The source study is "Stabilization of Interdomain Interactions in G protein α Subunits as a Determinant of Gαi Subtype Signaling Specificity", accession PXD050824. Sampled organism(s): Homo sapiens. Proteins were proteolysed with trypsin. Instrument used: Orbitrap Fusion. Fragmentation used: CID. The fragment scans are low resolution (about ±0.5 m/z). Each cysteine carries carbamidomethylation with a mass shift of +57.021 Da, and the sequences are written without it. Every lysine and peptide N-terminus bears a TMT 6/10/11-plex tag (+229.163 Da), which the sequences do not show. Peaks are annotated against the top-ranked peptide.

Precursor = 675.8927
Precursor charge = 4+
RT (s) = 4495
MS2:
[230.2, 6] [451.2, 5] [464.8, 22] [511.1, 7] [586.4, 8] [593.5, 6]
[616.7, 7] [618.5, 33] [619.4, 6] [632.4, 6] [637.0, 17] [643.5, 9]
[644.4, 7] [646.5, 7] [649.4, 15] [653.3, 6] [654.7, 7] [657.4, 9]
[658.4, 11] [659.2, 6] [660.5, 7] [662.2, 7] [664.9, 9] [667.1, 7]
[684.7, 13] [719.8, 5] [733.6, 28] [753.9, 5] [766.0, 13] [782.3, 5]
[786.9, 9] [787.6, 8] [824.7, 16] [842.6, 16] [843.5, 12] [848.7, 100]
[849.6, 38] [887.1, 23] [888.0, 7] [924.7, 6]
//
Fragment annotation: 464.8 -> b4(2+) | 618.5 -> y6(2+) | 632.4 -> y3-NH3 | 649.4 -> y3 | 733.6 -> b9(2+) | 753.9 -> y13(3+) | 786.9 -> y14(3+) | 887.1 -> y11(2+)
Ranking:
1. IVKEPTSHDNKDICK - 95%
Modified residues: only the fixed ones
Molecular formula: C107[13C]16H206N26[15N]4O34S
Bond coverage: 5 of 14
Protein match: E3 SUMO-protein ligase RanBP2 (RANBP2, P49792)
Position in protein: 1322-1336
Taxon: Homo sapiens
Precursor neutral mass: 2699.542 Da
Order taken from the database: K3-E4, P5-D9, N10-D12, I13-K15